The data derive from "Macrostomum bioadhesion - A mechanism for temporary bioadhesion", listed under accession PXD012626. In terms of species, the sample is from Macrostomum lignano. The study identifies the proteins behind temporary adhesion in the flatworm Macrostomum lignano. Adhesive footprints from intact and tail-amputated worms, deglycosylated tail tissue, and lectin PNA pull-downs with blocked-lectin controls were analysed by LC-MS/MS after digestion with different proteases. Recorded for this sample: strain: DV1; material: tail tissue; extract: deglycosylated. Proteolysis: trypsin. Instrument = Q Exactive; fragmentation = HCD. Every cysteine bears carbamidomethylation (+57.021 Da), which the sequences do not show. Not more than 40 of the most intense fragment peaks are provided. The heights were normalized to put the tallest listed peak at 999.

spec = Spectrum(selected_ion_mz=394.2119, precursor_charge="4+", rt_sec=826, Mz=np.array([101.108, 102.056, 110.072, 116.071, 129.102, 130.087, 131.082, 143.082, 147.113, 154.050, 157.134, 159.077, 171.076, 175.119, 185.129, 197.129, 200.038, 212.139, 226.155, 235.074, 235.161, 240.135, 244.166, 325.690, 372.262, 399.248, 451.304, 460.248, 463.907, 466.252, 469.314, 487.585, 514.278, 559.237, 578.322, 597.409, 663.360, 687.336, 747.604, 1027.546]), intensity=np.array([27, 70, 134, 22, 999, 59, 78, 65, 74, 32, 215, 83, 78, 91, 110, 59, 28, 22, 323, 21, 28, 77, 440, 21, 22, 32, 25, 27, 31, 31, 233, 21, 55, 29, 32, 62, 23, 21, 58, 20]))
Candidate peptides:
1) LASM(ox)KDDAEKPKPK	confident
Formula: C67H116N18O23S
Monoisotopic mass: 1572.8181 Da
Mass error: +0.2 ppm
Backbone bonds with an ion: 10 of 13
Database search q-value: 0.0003
Observed mass: 1572.818 Da
Labelled peaks:
129.102  y(1)-H2O
244.166  y(2)
226.155  y(2)-H2O
469.314  y(4)
157.134  a(2)
185.129  b(2)
147.113  y(1)
102.056  immonium E
597.409  y(5)
130.087  y(1)-NH3
514.278  y(9)++
578.322  y(10)++
399.248  y(7)++
463.907  y(12)+++
235.161  y(4)++
101.108  immonium K
451.304  y(4)-H2O
372.262  y(3)
487.585  y(13)+++
1027.546  y(9)